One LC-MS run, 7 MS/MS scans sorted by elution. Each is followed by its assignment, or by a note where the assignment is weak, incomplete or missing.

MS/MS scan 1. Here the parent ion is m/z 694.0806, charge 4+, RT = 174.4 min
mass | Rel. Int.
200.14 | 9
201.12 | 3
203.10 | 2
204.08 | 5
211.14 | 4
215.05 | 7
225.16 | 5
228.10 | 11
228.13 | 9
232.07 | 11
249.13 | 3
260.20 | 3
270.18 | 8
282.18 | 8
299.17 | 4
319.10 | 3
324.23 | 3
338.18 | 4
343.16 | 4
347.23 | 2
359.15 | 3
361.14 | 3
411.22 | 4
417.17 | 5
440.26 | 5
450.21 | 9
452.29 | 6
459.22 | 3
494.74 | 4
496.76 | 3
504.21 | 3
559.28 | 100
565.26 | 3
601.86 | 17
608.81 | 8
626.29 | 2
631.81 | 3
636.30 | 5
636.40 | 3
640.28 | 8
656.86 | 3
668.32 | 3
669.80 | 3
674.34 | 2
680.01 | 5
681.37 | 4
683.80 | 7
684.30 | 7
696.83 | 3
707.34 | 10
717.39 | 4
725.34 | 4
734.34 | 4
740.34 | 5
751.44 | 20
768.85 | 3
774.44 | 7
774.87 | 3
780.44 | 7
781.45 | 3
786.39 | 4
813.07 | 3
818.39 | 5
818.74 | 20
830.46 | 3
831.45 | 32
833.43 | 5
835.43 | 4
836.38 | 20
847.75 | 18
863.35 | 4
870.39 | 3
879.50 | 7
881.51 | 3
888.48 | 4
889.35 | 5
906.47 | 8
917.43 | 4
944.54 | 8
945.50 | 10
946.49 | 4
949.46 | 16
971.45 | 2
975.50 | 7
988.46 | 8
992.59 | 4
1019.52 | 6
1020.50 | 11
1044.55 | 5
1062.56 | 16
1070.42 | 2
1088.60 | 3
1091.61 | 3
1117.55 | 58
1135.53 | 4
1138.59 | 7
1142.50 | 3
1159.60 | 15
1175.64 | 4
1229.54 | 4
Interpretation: AC(cam)SPGFDPDRDLEHLGVANQTTMLK as its M+1 isotope
Probability correct: 90%
Bond coverage: 10 of 24
Assigned peaks: 204.08 [a(2)+]; 232.07 [b(2)+]; 260.20 [y(2)+]; 319.10 [b(3)+]; 656.86 [y(12)++]; 680.01 [y(18)+++]; 786.39 [y(21)+++]; 818.74 [y(22)+++]; 835.43 [y(7)+]; 847.75 [y(23)+++]; 906.47 [y(8)+]; 1019.52 [y(18)++]; 1044.55 [y(10)-H2O+]; 1062.56 [y(10)+]; 1175.64 [y(11)+]

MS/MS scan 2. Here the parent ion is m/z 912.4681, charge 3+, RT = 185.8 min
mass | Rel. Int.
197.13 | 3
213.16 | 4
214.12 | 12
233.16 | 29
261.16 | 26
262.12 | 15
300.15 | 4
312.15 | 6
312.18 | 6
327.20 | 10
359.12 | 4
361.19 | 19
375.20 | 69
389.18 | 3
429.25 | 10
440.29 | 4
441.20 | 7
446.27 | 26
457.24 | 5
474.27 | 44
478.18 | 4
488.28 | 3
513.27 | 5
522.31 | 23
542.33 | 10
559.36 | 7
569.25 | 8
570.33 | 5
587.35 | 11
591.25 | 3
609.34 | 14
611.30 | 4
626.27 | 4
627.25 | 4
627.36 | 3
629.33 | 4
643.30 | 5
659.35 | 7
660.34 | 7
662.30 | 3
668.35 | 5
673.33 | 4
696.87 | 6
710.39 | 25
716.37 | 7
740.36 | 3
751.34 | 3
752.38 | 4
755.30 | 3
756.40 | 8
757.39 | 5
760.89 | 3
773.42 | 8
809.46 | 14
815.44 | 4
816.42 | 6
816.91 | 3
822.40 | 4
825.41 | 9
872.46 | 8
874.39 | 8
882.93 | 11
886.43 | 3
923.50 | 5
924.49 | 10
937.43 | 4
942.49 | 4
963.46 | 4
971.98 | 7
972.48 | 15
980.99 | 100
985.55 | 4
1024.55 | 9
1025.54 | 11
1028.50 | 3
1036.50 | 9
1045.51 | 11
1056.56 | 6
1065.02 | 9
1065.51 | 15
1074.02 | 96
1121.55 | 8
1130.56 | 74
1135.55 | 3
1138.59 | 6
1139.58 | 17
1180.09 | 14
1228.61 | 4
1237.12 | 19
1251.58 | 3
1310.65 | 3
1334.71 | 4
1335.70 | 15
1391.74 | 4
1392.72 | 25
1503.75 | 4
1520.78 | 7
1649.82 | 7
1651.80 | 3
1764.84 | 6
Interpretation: IFNVLGEPVDEKGPVNTSDSLPIHR as its M+2 isotope
Probability correct: 85%
Bond coverage: 13 of 24
Assigned peaks: 197.13 [int PV]; 213.16 [int VL]; 214.12 [int NV]; 233.16 [a(2)+]; 261.16 [b(2)+]; 262.12 [int FN]; 300.15 [int LGE]; 312.15 [int PVD]; 312.18 [y(2)+]; 327.20 [int NVL]; 361.19 [int FNV]; 375.20 [b(3)+]; 441.20 [int EPVD]; 446.27 [a(4)+]; 457.24 [b(4)-NH3+]; 474.27 [b(4)+]; 513.27 [y(9)++]; 522.31 [y(4)+]; 559.36 [a(5)+]; 570.33 [b(5)-NH3+]; 587.35 [b(5)+]; 659.35 [y(12)-H2O++]; 668.35 [y(12)++]; 696.87 [y(13)++]; 756.40 [b(7)-NH3+]; 773.42 [b(7)+]; 816.42 [y(15)-H2O++]; 816.91 [y(15)-NH3++]; 924.49 [y(8)+]; 972.48 [y(18)-NH3++]; 1025.54 [y(9)+]; 1036.50 [y(19)-H2O++]; 1065.02 [y(20)-H2O++]; 1065.51 [y(20)-NH3++]; 1074.02 [y(20)++]; 1121.55 [y(10)-H2O+]; 1130.56 [y(21)++]; 1139.58 [y(10)+]; 1180.09 [y(22)++]; 1228.61 [y(23)-NH3++]; 1237.12 [y(23)++]; 1310.65 [y(24)++]; 1335.70 [y(12)+]; 1392.72 [y(13)+]

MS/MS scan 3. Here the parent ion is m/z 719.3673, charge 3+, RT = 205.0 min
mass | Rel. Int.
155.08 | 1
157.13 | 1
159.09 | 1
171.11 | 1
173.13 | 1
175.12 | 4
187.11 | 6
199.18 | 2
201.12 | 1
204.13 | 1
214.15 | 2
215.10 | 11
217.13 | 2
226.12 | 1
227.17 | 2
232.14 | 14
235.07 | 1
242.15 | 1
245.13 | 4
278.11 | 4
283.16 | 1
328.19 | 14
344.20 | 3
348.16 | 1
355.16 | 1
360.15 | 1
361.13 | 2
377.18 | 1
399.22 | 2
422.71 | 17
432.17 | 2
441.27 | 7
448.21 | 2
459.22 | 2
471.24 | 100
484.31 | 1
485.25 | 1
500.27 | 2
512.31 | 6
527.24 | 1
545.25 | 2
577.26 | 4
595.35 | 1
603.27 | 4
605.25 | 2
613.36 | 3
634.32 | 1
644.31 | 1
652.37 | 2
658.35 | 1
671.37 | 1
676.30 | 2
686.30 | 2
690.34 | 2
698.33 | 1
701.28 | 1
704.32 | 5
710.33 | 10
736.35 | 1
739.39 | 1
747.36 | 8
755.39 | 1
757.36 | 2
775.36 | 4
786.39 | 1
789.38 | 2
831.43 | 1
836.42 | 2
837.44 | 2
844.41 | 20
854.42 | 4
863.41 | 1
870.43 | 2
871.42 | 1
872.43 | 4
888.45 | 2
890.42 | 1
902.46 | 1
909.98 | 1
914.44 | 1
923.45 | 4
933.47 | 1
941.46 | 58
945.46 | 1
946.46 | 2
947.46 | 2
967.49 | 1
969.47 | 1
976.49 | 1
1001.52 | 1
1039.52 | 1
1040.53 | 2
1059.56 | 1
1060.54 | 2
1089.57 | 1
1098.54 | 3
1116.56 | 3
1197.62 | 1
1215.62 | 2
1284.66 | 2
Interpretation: unknown

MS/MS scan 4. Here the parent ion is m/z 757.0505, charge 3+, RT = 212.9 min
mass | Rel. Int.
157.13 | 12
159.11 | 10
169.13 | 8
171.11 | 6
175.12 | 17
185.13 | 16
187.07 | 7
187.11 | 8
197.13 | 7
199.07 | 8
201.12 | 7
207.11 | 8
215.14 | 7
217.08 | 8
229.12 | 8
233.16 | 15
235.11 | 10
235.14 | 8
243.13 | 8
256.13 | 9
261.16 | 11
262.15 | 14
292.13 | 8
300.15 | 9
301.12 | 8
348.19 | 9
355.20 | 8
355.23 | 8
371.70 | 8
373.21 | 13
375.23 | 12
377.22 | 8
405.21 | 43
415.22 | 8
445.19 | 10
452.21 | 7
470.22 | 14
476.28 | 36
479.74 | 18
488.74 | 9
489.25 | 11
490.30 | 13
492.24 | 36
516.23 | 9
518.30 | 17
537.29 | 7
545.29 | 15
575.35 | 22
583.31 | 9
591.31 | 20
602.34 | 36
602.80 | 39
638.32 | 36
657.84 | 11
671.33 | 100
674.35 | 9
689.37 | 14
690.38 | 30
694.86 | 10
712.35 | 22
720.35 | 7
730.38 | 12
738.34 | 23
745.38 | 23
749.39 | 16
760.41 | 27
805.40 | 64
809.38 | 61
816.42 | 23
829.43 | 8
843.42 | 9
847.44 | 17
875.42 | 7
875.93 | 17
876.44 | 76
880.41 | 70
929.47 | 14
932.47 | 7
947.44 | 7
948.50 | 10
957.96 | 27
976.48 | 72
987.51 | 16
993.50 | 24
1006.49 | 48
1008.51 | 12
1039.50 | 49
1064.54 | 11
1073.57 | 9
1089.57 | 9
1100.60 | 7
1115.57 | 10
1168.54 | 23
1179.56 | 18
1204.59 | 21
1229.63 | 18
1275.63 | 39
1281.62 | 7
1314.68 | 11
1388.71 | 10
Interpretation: IAYGLPVGSELEYADDVTLSR as its M+1 isotope
Probability correct: 99%
Bond coverage: 15 of 20
Assigned peaks: 157.13 [a(2)+]; 175.12 [y(1)+]; 185.13 [b(2)+]; 262.15 [y(2)+]; 292.13 [int AYG]; 348.19 [b(3)+]; 375.23 [y(3)+]; 377.22 [a(4)+]; 405.21 [b(4)+]; 470.22 [int PVGSE]; 476.28 [y(4)+]; 490.30 [a(5)+]; 518.30 [b(5)+]; 575.35 [y(5)+]; 583.31 [int PVGSEL]; 690.38 [y(6)+]; 805.40 [y(7)+]; 875.93 [y(16)++]; 876.44 [y(8)+]; 932.47 [y(17)++]; 987.51 [b(10)+]; 1039.50 [y(9)+]; 1100.60 [b(11)+]; 1168.54 [y(10)+]; 1229.63 [b(12)+]; 1281.62 [y(11)+]

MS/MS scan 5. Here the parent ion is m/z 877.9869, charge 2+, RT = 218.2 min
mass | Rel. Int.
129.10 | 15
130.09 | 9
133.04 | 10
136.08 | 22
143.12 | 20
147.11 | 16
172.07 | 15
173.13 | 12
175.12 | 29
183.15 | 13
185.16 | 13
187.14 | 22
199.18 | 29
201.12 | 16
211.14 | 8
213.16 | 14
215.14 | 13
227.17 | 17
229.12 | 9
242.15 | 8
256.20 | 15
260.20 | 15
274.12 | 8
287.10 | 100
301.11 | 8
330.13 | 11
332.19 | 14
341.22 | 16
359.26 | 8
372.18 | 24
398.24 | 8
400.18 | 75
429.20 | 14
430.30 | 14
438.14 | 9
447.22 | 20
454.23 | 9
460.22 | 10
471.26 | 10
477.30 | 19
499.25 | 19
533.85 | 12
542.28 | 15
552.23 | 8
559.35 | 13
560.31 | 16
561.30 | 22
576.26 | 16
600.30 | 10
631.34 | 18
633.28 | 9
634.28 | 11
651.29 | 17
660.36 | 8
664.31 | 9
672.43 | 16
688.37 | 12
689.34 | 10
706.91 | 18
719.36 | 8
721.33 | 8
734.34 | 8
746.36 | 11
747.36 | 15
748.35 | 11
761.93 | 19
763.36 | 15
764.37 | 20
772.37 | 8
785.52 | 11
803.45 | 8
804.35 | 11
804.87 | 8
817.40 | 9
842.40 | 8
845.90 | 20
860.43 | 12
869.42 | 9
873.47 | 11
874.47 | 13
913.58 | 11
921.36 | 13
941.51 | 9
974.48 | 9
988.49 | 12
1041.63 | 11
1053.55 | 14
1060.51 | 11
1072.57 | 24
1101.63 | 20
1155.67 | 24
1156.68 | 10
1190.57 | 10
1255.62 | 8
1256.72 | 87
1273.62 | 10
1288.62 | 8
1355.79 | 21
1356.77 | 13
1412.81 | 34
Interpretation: (cam)-GGDLVTNQQILEAVLK
Probability correct: 75%
Assigned peaks: 129.10 [y(1)-H2O+]; 130.09 [y(1)-NH3+]; 147.11 [y(1)+]; 172.07 [b(2)+]; 260.20 [y(2)+]; 287.10 [b(3)+]; 359.26 [y(3)+]; 372.18 [a(4)+]; 400.18 [b(4)+]; 430.30 [y(4)+]; 471.26 [a(5)+]; 499.25 [b(5)+]; 559.35 [y(5)+]; 600.30 [b(6)+]; 672.43 [y(6)+]; 842.40 [b(8)+]; 1041.63 [y(9)+]; 1155.67 [y(10)+]; 1256.72 [y(11)+]; 1355.79 [y(12)+]

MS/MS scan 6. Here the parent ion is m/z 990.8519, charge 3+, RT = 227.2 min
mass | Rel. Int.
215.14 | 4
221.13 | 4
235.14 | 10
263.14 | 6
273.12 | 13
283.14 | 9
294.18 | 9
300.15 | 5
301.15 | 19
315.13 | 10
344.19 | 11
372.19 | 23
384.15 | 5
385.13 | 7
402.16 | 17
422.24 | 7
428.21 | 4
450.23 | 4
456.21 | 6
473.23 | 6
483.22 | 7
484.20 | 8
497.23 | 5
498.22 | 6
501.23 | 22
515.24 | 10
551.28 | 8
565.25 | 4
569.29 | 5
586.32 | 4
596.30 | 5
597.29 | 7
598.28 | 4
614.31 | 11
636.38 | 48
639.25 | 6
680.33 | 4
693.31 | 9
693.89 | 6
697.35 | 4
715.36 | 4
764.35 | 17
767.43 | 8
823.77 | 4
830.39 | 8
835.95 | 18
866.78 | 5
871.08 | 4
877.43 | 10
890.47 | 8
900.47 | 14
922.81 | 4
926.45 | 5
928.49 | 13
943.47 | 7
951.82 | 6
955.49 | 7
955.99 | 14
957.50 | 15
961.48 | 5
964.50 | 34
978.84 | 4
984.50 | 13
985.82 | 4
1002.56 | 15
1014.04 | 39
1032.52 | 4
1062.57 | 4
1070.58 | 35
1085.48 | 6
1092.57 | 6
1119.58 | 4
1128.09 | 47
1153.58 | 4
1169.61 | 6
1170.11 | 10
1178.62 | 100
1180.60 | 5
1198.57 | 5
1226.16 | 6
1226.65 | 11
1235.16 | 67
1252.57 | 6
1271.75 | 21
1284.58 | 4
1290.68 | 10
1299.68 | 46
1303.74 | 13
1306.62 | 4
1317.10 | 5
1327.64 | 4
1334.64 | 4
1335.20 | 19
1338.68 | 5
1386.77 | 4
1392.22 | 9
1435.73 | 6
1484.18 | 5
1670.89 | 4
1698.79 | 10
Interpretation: VSNAELTDLVQEHFDLRPGAIIEQFK as its M+1 isotope
Probability correct: 99%
Bond coverage: 20 of 25
Assigned peaks: 215.14 [int LT]; 273.12 [int SNA]; 283.14 [b(3)-H2O+]; 294.18 [y(2)+]; 301.15 [b(3)+]; 315.13 [int NAE]; 344.19 [a(4)+]; 372.19 [b(4)+]; 402.16 [int SNAE]; 422.24 [y(3)+]; 428.21 [int NAEL]; 473.23 [a(5)+]; 483.22 [b(5)-H2O+]; 484.20 [b(5)-NH3+]; 501.23 [b(5)+]; 551.28 [y(4)+]; 586.32 [a(6)+]; 596.30 [b(6)-H2O+]; 597.29 [b(6)-NH3+]; 614.31 [b(6)+]; 636.38 [y(11)++]; 693.89 [y(12)++]; 697.35 [b(7)-H2O+]; 715.36 [b(7)+]; 767.43 [y(13)++]; 830.39 [b(8)+]; 835.95 [y(14)++]; 890.47 [y(23)+++]; 900.47 [y(15)++]; 926.45 [b(9)-NH3+]; 943.47 [b(9)+]; 955.49 [y(16)-H2O++]; 955.99 [y(16)-NH3++]; 957.50 [y(25)+++]; 964.50 [y(16)++]; 984.50 [b(17)++]; 1002.56 [y(9)+]; 1014.04 [y(17)++]; 1070.58 [y(18)++]; 1119.58 [y(19)-NH3++]; 1128.09 [y(19)++]; 1153.58 [b(21)++]; 1169.61 [y(20)-H2O++]; 1170.11 [y(20)-NH3++]; 1178.62 [y(20)++]; 1226.16 [y(21)-H2O++]; 1226.65 [y(21)-NH3++]; 1235.16 [y(21)++]; 1271.75 [y(11)+]; 1290.68 [y(22)-H2O++]; 1299.68 [y(22)++]; 1335.20 [y(23)++]; 1338.68 [b(24)++]; 1386.77 [y(12)+]; 1392.22 [y(24)++]; 1435.73 [y(25)++]; 1670.89 [y(14)+]; 1698.79 [b(15)+]

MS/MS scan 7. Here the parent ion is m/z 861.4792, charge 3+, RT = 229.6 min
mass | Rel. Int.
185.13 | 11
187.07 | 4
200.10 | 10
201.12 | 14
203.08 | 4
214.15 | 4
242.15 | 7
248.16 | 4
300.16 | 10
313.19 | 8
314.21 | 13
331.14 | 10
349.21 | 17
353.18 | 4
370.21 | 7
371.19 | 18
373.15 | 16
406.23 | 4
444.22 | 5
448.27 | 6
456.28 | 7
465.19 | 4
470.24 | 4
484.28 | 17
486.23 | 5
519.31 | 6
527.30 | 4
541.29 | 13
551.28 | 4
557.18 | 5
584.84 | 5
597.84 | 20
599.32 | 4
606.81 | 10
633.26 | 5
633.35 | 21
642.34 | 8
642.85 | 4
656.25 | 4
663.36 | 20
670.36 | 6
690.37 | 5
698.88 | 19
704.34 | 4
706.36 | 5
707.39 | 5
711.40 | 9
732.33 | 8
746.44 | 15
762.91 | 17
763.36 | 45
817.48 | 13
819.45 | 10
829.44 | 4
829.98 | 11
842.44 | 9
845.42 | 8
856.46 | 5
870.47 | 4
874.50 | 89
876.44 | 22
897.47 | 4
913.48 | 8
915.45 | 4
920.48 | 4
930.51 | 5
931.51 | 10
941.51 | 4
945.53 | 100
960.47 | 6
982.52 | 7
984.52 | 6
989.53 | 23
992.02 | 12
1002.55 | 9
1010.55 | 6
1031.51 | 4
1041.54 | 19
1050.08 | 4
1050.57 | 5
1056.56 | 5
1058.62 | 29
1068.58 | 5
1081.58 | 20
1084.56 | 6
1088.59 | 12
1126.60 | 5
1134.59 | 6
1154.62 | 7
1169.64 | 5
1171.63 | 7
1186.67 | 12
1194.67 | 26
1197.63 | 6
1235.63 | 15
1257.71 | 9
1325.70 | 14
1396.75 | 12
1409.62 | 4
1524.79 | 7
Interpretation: AIGELPSK(cam)EVLMAQIAGAINAVTTK
Probability correct: 55%
Close rivals: AIGELPSKE(cam)VLMAQIAGAINAVTTK, 15%
The fragments leave the site open.
Assigned peaks (first sequence): 185.13 [b(2)+]; 187.07 [int GE]; 200.10 [int AQ]; 201.12 [int VT]; 203.08 [int MA]; 214.15 [a(3)+]; 242.15 [b(3)+]; 248.16 [y(2)+]; 300.16 [int IGE]; 313.19 [int AQI]; 331.14 [int MAQ]; 349.21 [y(3)+]; 353.18 [b(4)-H2O+]; 370.21 [int PSK(cam)]; 371.19 [b(4)+]; 444.22 [int LMAQ]; 448.27 [y(4)+]; 456.28 [a(5)+]; 484.28 [b(5)+]; 519.31 [y(5)+]; 541.29 [b(10)++]; 584.84 [y(12)-H2O++]; 597.84 [b(11)++]; 633.35 [y(6)+]; 663.36 [b(12)++]; 698.88 [b(13)++]; 711.40 [int PSK(cam)EVL]; 746.44 [y(7)+]; 762.91 [b(14)++]; 817.48 [y(8)+]; 819.45 [b(15)++]; 856.46 [y(17)-H2O++]; 874.50 [y(9)+]; 945.53 [y(10)+]; 982.52 [b(9)+]; 1050.08 [y(20)++]; 1058.62 [y(11)+]; 1081.58 [b(10)+]; 1169.64 [y(12)-NH3+]; 1186.67 [y(12)+]; 1194.67 [b(11)+]; 1257.71 [y(13)+]; 1325.70 [b(12)+]; 1396.75 [b(13)+]; 1524.79 [b(14)+]

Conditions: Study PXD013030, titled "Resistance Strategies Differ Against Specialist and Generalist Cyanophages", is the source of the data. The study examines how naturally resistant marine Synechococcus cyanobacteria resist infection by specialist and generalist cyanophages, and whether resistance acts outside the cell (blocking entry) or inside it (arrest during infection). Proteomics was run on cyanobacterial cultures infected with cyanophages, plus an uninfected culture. Conditions of this sample: organism: Synechococcus; treatment: cyanophage infection. Digestion: trypsin. Instrument and fragmentation method: Q Exactive, HCD.